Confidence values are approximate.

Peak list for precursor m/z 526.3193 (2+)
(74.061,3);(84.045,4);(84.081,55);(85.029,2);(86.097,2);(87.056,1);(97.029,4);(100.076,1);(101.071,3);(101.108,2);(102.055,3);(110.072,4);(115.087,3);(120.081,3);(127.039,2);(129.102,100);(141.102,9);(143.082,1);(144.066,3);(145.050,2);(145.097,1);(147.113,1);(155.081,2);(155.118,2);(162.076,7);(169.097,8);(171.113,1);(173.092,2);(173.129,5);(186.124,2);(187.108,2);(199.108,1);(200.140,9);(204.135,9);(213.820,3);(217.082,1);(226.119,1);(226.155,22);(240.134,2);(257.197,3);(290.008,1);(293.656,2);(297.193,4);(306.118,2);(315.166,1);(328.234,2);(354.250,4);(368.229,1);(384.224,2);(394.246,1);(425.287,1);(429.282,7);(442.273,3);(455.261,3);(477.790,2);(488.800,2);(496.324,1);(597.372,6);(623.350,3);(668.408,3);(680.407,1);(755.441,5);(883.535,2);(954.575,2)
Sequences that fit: {"PAKSAPAPKKG": "99%"}
Theoretical neutral mass: 1050.6186 Da
Mass error: +5.2 ppm
Bond coverage: 8 of 10
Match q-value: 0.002
Stretches of unproven order: P6-A7, P8-K9
Peak identities:
(74.061,3) "?";(84.045,4) "?";(84.081,55) "immonium K-NH3";(85.029,2) "?";(86.097,2) "?";(87.056,1) "?";(97.029,4) "?";(100.076,1) "?";(101.071,3) "?";(101.108,2) "immonium K";(102.055,3) "?";(110.072,4) "?";(115.087,3) "?";(120.081,3) "?";(127.039,2) "?";(129.102,100) "?";(141.102,9) "a2";(143.082,1) "?";(144.066,3) "?";(145.050,2) "?";(145.097,1) "?";(147.113,1) "?";(155.081,2) "?";(155.118,2) "?";(162.076,7) "?";(169.097,8) "b2";(171.113,1) "?";(173.092,2) "?";(173.129,5) "?";(186.124,2) "y2-H2O";(187.108,2) "y2-NH3";(199.108,1) "?";(200.140,9) "?";(204.135,9) "y2";(213.820,3) "?";(217.082,1) "?";(226.119,1) "?";(226.155,22) "?";(240.134,2) "int. APA";(257.197,3) "?";(290.008,1) "?";(293.656,2) "?";(297.193,4) "b3";(306.118,2) "?";(315.166,1) "?";(328.234,2) "?";(354.250,4) "int. PKK";(368.229,1) "?";(384.224,2) "b4";(394.246,1) "int. PAPK";(425.287,1) "int. APKK";(429.282,7) "y4";(442.273,3) "y9++";(455.261,3) "b5";(477.790,2) "y10++";(488.800,2) "b10++";(496.324,1) "?";(597.372,6) "y6";(623.350,3) "b7";(668.408,3) "y7";(680.407,1) "?";(755.441,5) "y8";(883.535,2) "y9";(954.575,2) "y10"

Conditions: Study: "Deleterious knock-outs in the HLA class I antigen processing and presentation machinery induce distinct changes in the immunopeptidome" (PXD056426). The sample was sourced from Homo sapiens. Sample details: strain: HAP1; material: cultured cells; extract: HLA class I immunopeptides (W6/32 immunoprecipitation). Proteolytic digestion was not part of the sample preparation. The spectra come from Q Exactive HF, and fragmentation was by HCD.